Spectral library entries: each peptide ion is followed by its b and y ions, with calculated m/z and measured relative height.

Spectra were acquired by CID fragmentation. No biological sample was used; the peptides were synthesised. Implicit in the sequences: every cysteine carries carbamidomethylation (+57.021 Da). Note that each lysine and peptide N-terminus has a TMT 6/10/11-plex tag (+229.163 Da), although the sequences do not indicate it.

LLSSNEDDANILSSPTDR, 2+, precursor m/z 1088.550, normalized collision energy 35
Peak: 343.2543, Intensity: 156 = b(1)
Peak: 456.3383, Intensity: 217 = b(2)
Peak: 488.2463, Intensity: 156 = y(4)
Peak: 543.3704, Intensity: 156 = b(3)
Peak: 575.2784, Intensity: 180 = y(5)
Peak: 630.4024, Intensity: 602 = b(4)
Peak: 662.3104, Intensity: 241 = y(6)
Peak: 716.8312, Intensity: 24 = y(13)++
Peak: 744.4453, Intensity: 156 = b(5)
Peak: 775.3945, Intensity: 445 = y(7)
Peak: 873.4879, Intensity: 289 = b(6)
Peak: 888.4785, Intensity: 180 = y(8)
Peak: 988.5148, Intensity: 951 = b(7)
Peak: 1002.5214, Intensity: 217 = y(9)
Peak: 1073.5586, Intensity: 999 = y(10)
Peak: 1103.5417, Intensity: 806 = b(8)
Peak: 1174.5789, Intensity: 120 = b(9)
Peak: 1188.5854, Intensity: 782 = y(11)
Peak: 1288.6218, Intensity: 289 = b(10)
Peak: 1303.6124, Intensity: 241 = y(12)
Peak: 1401.7059, Intensity: 421 = b(11)
Peak: 1432.6550, Intensity: 108 = y(13)
Peak: 1514.7899, Intensity: 289 = b(12)
Peak: 1546.6980, Intensity: 373 = y(14)
Peak: 1601.8220, Intensity: 60 = b(13)
Peak: 1633.7300, Intensity: 169 = y(15)
Peak: 1688.8540, Intensity: 84 = b(14)
Peak: 1720.7621, Intensity: 277 = y(16)
Peak: 1833.8461, Intensity: 313 = y(17)

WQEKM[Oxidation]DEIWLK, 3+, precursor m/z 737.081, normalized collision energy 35
Peak: 376.2757, Intensity: 166 = y(1)
Peak: 489.3598, Intensity: 333 = y(2)
Peak: 646.8391, Intensity: 833 = b(6)++
Peak: 675.4391, Intensity: 500 = y(3)
Peak: 711.3604, Intensity: 500 = b(7)++
Peak: 767.9024, Intensity: 333 = b(8)++
Peak: 768.9467, Intensity: 166 = y(8)++
Peak: 788.5232, Intensity: 333 = y(4)
Peak: 860.9421, Intensity: 333 = b(9)++
Peak: 917.5658, Intensity: 999 = y(5)

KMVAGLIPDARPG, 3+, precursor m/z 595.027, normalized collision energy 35
Peak: 294.2177, Intensity: 10 = b(1)++
Peak: 359.7379, Intensity: 40 = b(2)++
Peak: 400.2303, Intensity: 559 = y(4)
Peak: 409.2721, Intensity: 70 = b(3)++
Peak: 444.7907, Intensity: 60 = b(4)++
Peak: 473.3014, Intensity: 100 = b(5)++
Peak: 515.2573, Intensity: 10 = y(5)
Peak: 529.8434, Intensity: 400 = b(6)++
Peak: 586.3855, Intensity: 340 = b(7)++
Peak: 587.4281, Intensity: 30 = b(1)
Peak: 612.3100, Intensity: 80 = y(6)
Peak: 692.4254, Intensity: 999 = b(9)++
Peak: 725.3940, Intensity: 20 = y(7)
Peak: 727.9439, Intensity: 10 = b(10)++
Peak: 895.4996, Intensity: 20 = y(9)
Peak: 966.5367, Intensity: 30 = y(10)
Peak: 1058.6797, Intensity: 20 = b(6)
Peak: 1171.7637, Intensity: 20 = b(7)

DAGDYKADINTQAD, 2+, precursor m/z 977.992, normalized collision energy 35
Peak: 345.1971, Intensity: 140 = b(1)
Peak: 416.2343, Intensity: 40 = b(2)
Peak: 434.1881, Intensity: 10 = y(4)
Peak: 473.2557, Intensity: 40 = b(3)
Peak: 588.2827, Intensity: 549 = b(4)
Peak: 590.3242, Intensity: 80 = b(7)++
Peak: 647.8376, Intensity: 999 = b(8)++
Peak: 661.3151, Intensity: 20 = y(6)
Peak: 684.3538, Intensity: 20 = y(10)++
Peak: 704.3796, Intensity: 130 = b(9)++
Peak: 751.3460, Intensity: 50 = b(5)
Peak: 761.4011, Intensity: 340 = b(10)++
Peak: 770.3781, Intensity: 60 = y(12)++
Peak: 805.8966, Intensity: 50 = y(13)++
Peak: 811.9249, Intensity: 160 = b(11)++
Peak: 875.9542, Intensity: 779 = b(12)++
Peak: 911.4728, Intensity: 679 = b(13)++
Peak: 1108.6039, Intensity: 50 = b(6)
Peak: 1179.6410, Intensity: 50 = b(7)
Peak: 1204.6371, Intensity: 40 = y(9)
Peak: 1294.6680, Intensity: 200 = b(8)
Peak: 1367.7004, Intensity: 310 = y(10)
Peak: 1407.7521, Intensity: 60 = b(9)
Peak: 1482.7274, Intensity: 10 = y(11)
Peak: 1521.7949, Intensity: 40 = b(10)
Peak: 1539.7488, Intensity: 20 = y(12)
Peak: 1610.7859, Intensity: 80 = y(13)
Peak: 1622.8427, Intensity: 10 = b(11)

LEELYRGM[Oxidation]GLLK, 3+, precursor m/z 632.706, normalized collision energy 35
Peak: 376.2757, Intensity: 999 = y(1)
Peak: 489.3598, Intensity: 999 = y(2)
Peak: 517.2976, Intensity: 999 = b(6)++
Peak: 601.3395, Intensity: 999 = b(3)
Peak: 602.4438, Intensity: 999 = y(3)
Peak: 648.3890, Intensity: 999 = y(9)++
Peak: 714.4235, Intensity: 999 = b(4)

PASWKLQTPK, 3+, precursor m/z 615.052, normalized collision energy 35
Peak: 188.6415, Intensity: 20 = y(1)++
Peak: 327.2230, Intensity: 10 = b(1)
Peak: 376.2757, Intensity: 230 = y(1)
Peak: 398.2601, Intensity: 110 = b(2)
Peak: 473.3285, Intensity: 999 = y(2)
Peak: 485.2921, Intensity: 100 = b(3)
Peak: 514.8183, Intensity: 609 = b(5)++
Peak: 571.3604, Intensity: 549 = b(6)++
Peak: 574.3762, Intensity: 270 = y(3)
Peak: 586.8920, Intensity: 200 = y(6)++
Peak: 635.3896, Intensity: 679 = b(7)++
Peak: 671.3714, Intensity: 180 = b(4)
Peak: 679.9316, Intensity: 170 = y(7)++
Peak: 685.9135, Intensity: 539 = b(8)++
Peak: 702.4348, Intensity: 150 = y(4)
Peak: 723.4477, Intensity: 320 = y(8)++
Peak: 734.4398, Intensity: 40 = b(9)++
Peak: 758.9662, Intensity: 160 = y(9)++
Peak: 815.5188, Intensity: 190 = y(5)
Peak: 1028.6293, Intensity: 20 = b(5)
Peak: 1141.7134, Intensity: 40 = b(6)
Peak: 1172.7767, Intensity: 20 = y(6)
Peak: 1269.7720, Intensity: 30 = b(7)
Peak: 1370.8197, Intensity: 40 = b(8)

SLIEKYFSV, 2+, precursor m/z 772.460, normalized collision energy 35
Peak: 317.2022, Intensity: 90 = b(1)
Peak: 430.2863, Intensity: 130 = b(2)
Peak: 501.2789, Intensity: 30 = y(6)++
Peak: 515.2500, Intensity: 340 = y(4)
Peak: 543.3704, Intensity: 140 = b(3)
Peak: 596.8707, Intensity: 669 = b(6)++
Peak: 670.4049, Intensity: 999 = b(7)++
Peak: 672.4130, Intensity: 200 = b(4)
Peak: 713.9210, Intensity: 649 = b(8)++
Peak: 872.5079, Intensity: 190 = y(5)
Peak: 1001.5505, Intensity: 170 = y(6)
Peak: 1029.6709, Intensity: 30 = b(5)
Peak: 1114.6345, Intensity: 120 = y(7)
Peak: 1192.7341, Intensity: 10 = b(6)
Peak: 1227.7186, Intensity: 60 = y(8)

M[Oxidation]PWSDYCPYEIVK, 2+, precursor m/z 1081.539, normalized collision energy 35
Peak: 376.2757, Intensity: 400 = y(1)
Peak: 475.3441, Intensity: 200 = y(2)
Peak: 588.4282, Intensity: 200 = y(3)
Peak: 862.3967, Intensity: 400 = b(5)
Peak: 893.4396, Intensity: 400 = y(12)++
Peak: 977.5869, Intensity: 599 = y(6)
Peak: 1137.6176, Intensity: 400 = y(7)
Peak: 1300.6809, Intensity: 999 = y(8)
Peak: 1785.8719, Intensity: 599 = y(12)
Peak: 1786.8018, Intensity: 599 = b(12)

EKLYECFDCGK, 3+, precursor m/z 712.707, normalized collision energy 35
Peak: 359.2128, Intensity: 90 = b(1)
Peak: 376.2757, Intensity: 70 = y(1)
Peak: 415.2810, Intensity: 120 = b(3)++
Peak: 433.2972, Intensity: 160 = y(2)
Peak: 496.8127, Intensity: 160 = b(4)++
Peak: 508.2306, Intensity: 20 = y(6)++
Peak: 561.3340, Intensity: 400 = b(5)++
Peak: 593.3278, Intensity: 619 = y(3)
Peak: 641.3493, Intensity: 370 = b(6)++
Peak: 708.3548, Intensity: 10 = y(4)
Peak: 714.8835, Intensity: 10 = b(7)++
Peak: 716.4707, Intensity: 20 = b(2)
Peak: 772.3970, Intensity: 999 = b(8)++
Peak: 829.5547, Intensity: 40 = b(3)
Peak: 852.4123, Intensity: 50 = b(9)++
Peak: 855.4232, Intensity: 130 = y(5)
Peak: 880.9230, Intensity: 50 = b(10)++
Peak: 889.4545, Intensity: 160 = y(10)++
Peak: 992.6181, Intensity: 100 = b(4)
Peak: 1015.4539, Intensity: 140 = y(6)
Peak: 1121.6606, Intensity: 60 = b(5)
Peak: 1144.4965, Intensity: 60 = y(7)
Peak: 1281.6913, Intensity: 10 = b(6)
Peak: 1307.5598, Intensity: 40 = y(8)
Peak: 1420.6438, Intensity: 10 = y(9)
Peak: 1543.7867, Intensity: 20 = b(8)